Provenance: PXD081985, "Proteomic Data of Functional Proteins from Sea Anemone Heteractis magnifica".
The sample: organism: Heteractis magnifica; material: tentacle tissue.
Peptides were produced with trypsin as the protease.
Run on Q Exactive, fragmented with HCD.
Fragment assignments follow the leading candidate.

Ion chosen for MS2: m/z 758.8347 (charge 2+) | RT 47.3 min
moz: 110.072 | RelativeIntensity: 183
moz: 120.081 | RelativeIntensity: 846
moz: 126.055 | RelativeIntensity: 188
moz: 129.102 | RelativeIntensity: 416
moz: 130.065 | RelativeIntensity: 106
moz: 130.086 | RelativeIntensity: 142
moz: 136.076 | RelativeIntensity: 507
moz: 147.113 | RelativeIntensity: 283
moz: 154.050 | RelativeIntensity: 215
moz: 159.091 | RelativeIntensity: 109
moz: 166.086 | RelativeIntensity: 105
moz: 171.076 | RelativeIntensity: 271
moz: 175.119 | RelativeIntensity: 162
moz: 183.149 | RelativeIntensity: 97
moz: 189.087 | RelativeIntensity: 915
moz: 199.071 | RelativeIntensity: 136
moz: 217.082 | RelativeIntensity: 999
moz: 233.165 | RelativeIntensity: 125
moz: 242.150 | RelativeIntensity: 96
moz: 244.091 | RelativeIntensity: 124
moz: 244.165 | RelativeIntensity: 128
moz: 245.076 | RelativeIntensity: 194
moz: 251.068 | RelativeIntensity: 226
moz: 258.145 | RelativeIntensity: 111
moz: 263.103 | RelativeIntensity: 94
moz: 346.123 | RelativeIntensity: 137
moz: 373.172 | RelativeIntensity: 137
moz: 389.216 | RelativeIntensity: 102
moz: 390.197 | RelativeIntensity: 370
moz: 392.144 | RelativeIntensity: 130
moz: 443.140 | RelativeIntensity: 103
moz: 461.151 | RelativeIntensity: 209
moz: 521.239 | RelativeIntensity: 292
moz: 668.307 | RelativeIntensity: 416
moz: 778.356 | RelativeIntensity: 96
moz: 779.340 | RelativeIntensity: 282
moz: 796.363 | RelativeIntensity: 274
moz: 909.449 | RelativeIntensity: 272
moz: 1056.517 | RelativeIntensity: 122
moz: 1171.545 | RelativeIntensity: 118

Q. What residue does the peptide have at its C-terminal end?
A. K, lysine.

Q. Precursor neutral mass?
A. First m/z − 1.00728, then × 2: 1515.655 Da.

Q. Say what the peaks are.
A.
120.08,F immonium
129.10,y1-H2O
130.09,y1-NH3
147.11,y1
189.09,a2
199.07,b2-H2O
217.08,b2
242.15,int. IQ
244.09,int. NE
245.08,int. ED
258.15,y2-H2O
263.10,int. DF
346.12,b3
373.17,y3-NH3
389.22,int. FIQ
390.20,y3
392.14,int. EDF
443.14,b4-H2O
461.15,b4
521.24,y4
668.31,y5
778.36,y6-H2O
779.34,y6-NH3
796.36,y6
909.45,y7
1056.52,y8
1171.55,y9

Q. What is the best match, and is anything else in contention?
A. {"SEEDFIQFMNEK": "confident, 99%"}

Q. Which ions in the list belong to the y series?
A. y1, y3, y4, y5, y6, y7, y8 and y9.

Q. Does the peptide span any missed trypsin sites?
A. No site was missed.

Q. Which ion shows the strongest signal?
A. m/z 217.082 is labelled b2, which refers to the first 2 residues (SE), charge 1+.